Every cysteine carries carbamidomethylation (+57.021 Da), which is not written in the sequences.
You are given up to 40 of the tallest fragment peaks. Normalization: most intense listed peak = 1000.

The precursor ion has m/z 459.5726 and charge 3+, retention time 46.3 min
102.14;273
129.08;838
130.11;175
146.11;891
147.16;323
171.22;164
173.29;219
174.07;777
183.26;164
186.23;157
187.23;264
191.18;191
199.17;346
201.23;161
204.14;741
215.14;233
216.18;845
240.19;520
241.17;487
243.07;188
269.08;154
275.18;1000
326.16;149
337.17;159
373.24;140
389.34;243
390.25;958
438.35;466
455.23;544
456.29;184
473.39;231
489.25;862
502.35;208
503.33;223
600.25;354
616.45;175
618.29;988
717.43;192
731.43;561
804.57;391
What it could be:
* EKPTW(kyn)LEVDAGK: 85%
Chemical formula: C61H97N15O21; Explained intensity: 47%; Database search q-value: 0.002
What each peak is: 102.14 a1 | 129.08 y1-18 | 147.16 y1 | 186.23 y2-18 | 204.14 y2 | 240.19 b2-18 | 275.18 y3 | 337.17 b3-18 | 373.24 y4-17 | 390.25 y4 | 489.25 y5 | 618.29 y6 | 731.43 y7

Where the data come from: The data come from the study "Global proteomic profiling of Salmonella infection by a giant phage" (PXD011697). The study asks whether mass spectrometry can characterise the proteome of the giant Salmonella phage SPN3US during liquid infection of Salmonella Typhimurium. Cultures were infected with phage or mock-infected with buffer and sampled at several time points after infection. Whole-cell proteins were separated by SDS-PAGE and each lane was cut into slices for LC-MS/MS. Sample conditions: organism: Salmonella enterica serovar Typhimurium; material: cells; medium: M9CA medium with glucose. Digest: trypsin. Instrument used: Orbitrap Fusion Lumos. Fragments were measured at unit resolution, so match them within 0.5 m/z.